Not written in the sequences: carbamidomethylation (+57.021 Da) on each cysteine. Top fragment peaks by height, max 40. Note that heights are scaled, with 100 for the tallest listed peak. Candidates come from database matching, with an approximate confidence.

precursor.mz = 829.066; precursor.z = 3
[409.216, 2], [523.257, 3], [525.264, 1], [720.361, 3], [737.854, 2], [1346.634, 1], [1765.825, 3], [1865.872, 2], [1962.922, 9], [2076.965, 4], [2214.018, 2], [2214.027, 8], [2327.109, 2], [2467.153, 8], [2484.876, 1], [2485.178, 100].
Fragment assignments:
y6 720.36
y17 1865.87
y18 +P 1962.92
y19 +N 2076.97
y20 +H 2214.03
y21 +I 2327.11
b4 409.22
b5 +N 523.26
b14 1346.63
b15++ +Q 737.85
b17 +YQ 1765.83
precursor 2485.18
Best match: SAIHNPGTGISSHSQYQPNQFSK
Reliability: 90%
Competing matches: none in contention
Modifications: none; Elemental formula: C107H161N33O36; Intensity explained: 92%; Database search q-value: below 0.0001; Source protein: Adhesive plaque matrix protein-like isoform X1 (LOC113109423, A0A6P6Q5S7); Residues: 676-698; Measured neutral mass: 2484.176 Da; Order not fixed by the main ion series: S1-A2, G7-S14, Y16-Q17, P18-K23

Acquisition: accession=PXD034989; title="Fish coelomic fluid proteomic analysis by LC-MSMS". Proteolytic enzyme: trypsin. Spectra from timsTOF Pro.